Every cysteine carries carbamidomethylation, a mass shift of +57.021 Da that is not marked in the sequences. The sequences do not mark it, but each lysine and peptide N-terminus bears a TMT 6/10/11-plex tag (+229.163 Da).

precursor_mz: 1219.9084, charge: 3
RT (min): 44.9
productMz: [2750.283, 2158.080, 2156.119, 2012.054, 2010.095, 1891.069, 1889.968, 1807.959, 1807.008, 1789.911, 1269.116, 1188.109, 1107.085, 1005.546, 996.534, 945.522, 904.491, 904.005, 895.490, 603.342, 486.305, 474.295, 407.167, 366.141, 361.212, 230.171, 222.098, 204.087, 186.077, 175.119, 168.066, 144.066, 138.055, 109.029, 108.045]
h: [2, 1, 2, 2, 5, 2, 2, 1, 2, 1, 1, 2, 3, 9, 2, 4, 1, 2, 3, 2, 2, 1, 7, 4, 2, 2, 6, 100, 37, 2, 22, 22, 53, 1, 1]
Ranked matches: {"MIEN(+1850.69)GSLSFLPTLR": "highly likely, 90%"}
PTMs: an N-glycan of composition HexNAc6Hex3Fuc1 on N4 | Calculated mass: 3656.6839 Da | From protein: Biglycan (BGN, P21810)
Peak identities:
mz,ion
175.119,y_1
486.305,y_4
361.212,b_1
474.295,b_2
603.342,b_3
138.055,oxonium HexNAc fragment
144.066,oxonium HexNAc fragment
168.066,oxonium HexNAc-2H2O
186.077,oxonium HexNAc-H2O
204.087,oxonium HexNAc
366.141,oxonium HexHexNAc
904.005,Y0^2+
1005.546,Y1^2+
1107.085,Y2^2+
1188.109,Y3^2+
1807.008,Y0
2010.095,Y1
230.171,intact tag

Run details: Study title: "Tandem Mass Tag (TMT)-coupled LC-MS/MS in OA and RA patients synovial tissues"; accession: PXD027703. In terms of species, the sample is from Homo sapiens. Recorded for this sample: run type: fraction series; material: synovial tissue; mixed groups: rheumatoid arthritis pools and osteoarthritis pools; extract: high pH reversed-phase peptide fraction. Proteins were digested with trypsin. The measurements used Q Exactive as the mass spectrometer and HCD for fragmentation.